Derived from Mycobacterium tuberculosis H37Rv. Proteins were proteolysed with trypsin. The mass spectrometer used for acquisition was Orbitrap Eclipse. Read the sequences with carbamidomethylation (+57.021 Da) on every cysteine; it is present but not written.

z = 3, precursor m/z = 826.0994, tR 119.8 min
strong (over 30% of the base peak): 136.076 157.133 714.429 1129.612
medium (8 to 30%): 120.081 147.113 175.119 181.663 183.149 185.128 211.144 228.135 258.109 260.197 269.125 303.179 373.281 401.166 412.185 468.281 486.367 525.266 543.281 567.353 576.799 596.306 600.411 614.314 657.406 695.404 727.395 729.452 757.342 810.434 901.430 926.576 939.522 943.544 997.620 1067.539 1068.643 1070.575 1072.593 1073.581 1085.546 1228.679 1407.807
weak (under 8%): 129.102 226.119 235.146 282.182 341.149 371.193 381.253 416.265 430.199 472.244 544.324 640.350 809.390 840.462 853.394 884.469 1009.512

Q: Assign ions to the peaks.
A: 147.113 is y1, 260.197 is y2, 373.281 is y3, 486.367 is y4, 600.411 is y5, 729.452 is y6, 943.544 is y8, 1072.593 is y9, 1129.612 is y10, 1228.679 is y11, 185.128 is b2, 371.193 is b4, 543.281 is b6, 614.314 is b7, 727.395 is b8, 1085.546 is b12, 129.102 is y1-18, 1009.512 is y19-17^2+, 525.266 is b6-18, 596.306 is b7-18, 810.434 is b9-18, 1067.539 is b12-18, 157.133 is a2, 228.135 is internal-NI, 258.109 is internal-ADA, 401.166 is internal-VGED, 136.076 is immonium Y

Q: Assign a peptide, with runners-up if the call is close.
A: {"AIADATALTEAGYVGEDVENILLK": "99%"}

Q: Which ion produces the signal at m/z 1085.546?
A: The peak at m/z 1085.546 is the ion b12, which here means the first 12 residues (AIADATALTEAG), charge 1+.

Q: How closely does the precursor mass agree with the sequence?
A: A theoretical m/z of 826.0988 puts the error at +0.8 ppm.

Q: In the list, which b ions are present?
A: b2, b4, b6, b7, b8 and b12.